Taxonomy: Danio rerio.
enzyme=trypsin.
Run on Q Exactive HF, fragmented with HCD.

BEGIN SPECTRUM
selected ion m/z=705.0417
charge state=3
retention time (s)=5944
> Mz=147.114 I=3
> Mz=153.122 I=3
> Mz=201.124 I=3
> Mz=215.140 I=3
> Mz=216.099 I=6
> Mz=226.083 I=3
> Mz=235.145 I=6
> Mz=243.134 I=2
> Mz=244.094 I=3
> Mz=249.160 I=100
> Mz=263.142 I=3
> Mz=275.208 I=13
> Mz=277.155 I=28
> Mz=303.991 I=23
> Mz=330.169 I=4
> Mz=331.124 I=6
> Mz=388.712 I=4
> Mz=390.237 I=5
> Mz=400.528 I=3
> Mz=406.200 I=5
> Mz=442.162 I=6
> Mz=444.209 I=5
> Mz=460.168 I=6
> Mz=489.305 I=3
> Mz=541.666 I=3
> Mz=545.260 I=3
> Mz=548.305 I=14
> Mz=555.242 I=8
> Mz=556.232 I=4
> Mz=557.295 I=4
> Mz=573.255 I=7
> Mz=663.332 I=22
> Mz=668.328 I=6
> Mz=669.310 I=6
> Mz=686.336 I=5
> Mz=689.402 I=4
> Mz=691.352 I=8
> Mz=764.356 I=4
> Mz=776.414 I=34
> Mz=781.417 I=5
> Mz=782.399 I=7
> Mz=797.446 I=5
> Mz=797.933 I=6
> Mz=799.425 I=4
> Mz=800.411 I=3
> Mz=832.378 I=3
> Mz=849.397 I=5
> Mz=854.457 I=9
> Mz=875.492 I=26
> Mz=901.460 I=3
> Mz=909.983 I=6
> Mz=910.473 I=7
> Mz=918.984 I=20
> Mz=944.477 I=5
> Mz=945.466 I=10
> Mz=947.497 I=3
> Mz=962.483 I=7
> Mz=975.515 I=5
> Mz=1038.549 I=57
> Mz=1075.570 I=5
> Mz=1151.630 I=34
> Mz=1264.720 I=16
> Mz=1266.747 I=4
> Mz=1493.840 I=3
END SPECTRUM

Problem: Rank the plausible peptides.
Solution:
1. YLENTDLLIYVIDSADKK (confidence 99%)

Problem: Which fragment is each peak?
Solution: 249.160 -> a2, 1038.549 -> y9, 776.414 -> y7, 1151.630 -> y10, 277.155 -> b2, 875.492 -> y8, 663.332 -> y6, 918.984 -> y16++, 1264.720 -> y11, 548.305 -> y5, 275.208 -> y2, 945.466 -> b8-NH3, 854.457 -> y15++, 910.473 -> y16-NH3++, 962.483 -> b8, 235.145 -> internal YV-CO, 460.168 -> internal ENTD, 216.099 -> internal NT, 331.124 -> internal NTD, 909.983 -> y16-H2O++, 849.397 -> b7, 797.446 -> y14++, 444.209 -> internal NTDL, 1075.570 -> b9, 944.477 -> b8-H2O, 975.515 -> y17++, 406.200 -> b3, 390.237 -> y3, 330.169 -> internal TDL, 388.712 -> y7++, 689.402 -> y12++, 832.378 -> b7-NH3, 263.142 -> internal YV, 147.114 -> y1, 244.094 -> internal EN, 489.305 -> internal LIYV, 215.140 -> internal LE-CO, 226.083 -> internal EN-H2O, 243.134 -> internal LE

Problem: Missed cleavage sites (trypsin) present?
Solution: Yes: after K17 (1 in all).

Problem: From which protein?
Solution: ADP-ribosylation factor-like protein 3 (arl3l1, Q6PC92), residues 86 to 103.